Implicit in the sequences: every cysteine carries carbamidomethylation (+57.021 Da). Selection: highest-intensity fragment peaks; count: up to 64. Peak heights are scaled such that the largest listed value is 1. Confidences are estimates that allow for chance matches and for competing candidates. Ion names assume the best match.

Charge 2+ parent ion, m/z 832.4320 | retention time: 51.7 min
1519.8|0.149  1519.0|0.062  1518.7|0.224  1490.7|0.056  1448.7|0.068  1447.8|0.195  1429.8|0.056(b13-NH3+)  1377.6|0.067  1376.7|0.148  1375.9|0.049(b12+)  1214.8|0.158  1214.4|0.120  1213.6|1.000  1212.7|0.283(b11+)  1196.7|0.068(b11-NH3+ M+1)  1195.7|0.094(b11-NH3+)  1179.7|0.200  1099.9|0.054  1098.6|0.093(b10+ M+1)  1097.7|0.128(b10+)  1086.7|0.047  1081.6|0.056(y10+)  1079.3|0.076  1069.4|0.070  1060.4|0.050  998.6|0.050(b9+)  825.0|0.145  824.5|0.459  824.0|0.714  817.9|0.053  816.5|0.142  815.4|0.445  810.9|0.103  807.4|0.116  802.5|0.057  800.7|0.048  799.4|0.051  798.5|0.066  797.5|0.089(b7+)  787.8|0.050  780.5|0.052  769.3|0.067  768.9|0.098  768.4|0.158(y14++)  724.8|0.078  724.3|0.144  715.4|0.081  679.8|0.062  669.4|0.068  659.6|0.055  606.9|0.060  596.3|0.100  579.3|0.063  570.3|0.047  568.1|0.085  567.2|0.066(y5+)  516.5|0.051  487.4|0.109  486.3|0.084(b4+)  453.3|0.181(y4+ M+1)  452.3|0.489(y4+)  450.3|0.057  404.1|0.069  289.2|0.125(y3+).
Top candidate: ETVRPTISNVDYAAK (high)
Modifications: none
Error: -5.0 ppm
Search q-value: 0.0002
Protein match: Uncharacterized protein (AB1Y20_009548, A0AB34K6T9)
Protein positions: 169-183
Protein's organism: Prymnesium parvum
Measured neutral mass: 1662.849 Da
Order not shown by the fragments: T2-R4, T6-I7, S8-N9, A13-K15

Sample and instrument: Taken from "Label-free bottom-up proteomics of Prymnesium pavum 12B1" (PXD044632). The sample is from Prymnesium parvum. Digestion: trypsin. The spectra come from Orbitrap Fusion, and fragmentation was by CID. Fragment tolerance: 0.5 m/z.